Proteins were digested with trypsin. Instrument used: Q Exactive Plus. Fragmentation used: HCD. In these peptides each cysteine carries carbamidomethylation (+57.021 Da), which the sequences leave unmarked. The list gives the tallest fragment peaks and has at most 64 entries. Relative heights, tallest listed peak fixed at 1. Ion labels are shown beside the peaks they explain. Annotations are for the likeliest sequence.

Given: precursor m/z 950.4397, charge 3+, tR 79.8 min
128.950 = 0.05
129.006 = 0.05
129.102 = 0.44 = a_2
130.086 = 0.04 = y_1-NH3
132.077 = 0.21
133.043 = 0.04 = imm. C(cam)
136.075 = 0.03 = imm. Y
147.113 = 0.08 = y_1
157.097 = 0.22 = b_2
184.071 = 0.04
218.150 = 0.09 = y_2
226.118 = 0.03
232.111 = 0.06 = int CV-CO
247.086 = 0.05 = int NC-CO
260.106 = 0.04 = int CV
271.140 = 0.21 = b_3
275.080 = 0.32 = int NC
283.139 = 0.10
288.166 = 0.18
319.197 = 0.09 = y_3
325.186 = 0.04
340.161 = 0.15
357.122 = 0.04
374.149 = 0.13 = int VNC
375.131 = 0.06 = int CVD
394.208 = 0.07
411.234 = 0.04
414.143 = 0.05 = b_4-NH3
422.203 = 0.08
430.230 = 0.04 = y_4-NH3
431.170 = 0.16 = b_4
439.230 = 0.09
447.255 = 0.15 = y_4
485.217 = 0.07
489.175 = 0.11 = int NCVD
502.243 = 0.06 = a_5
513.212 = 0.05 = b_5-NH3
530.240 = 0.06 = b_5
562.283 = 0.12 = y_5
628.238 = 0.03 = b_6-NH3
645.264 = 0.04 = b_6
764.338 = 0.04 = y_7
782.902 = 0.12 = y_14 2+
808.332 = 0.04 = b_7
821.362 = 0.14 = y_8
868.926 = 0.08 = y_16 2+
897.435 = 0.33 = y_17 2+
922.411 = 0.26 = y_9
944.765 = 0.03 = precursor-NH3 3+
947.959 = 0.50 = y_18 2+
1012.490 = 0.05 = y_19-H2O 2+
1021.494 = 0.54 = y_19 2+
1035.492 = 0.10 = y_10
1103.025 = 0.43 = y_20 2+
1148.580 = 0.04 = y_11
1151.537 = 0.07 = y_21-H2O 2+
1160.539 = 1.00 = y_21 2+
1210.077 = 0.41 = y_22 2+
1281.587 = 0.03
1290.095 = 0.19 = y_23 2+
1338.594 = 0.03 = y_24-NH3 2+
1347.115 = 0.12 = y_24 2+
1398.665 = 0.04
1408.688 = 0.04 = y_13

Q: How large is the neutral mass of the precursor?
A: From (m/z − 1.00728) × 3 we get 2848.297 Da.

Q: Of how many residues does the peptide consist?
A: The peptide is 26 residues long.

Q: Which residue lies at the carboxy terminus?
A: Lysine [K].

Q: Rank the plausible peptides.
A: GVNCVDYFTGGDRPYLITGSDDQTAK (99%)

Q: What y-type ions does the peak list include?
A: y1, y2, y3, y4, y5, y7, y8, y9, y10, y11, y13, y14, y16, y17, y18, y19, y20, y21, y22, y23 and y24.

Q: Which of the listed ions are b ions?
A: b2, b3, b4, b5, b6 and b7.

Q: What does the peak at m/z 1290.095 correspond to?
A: m/z 1290.095 is assigned as y_23 2+, that is, the last 23 residues (CVDYFTGGDRPYLITGSDDQTAK), charge 2+.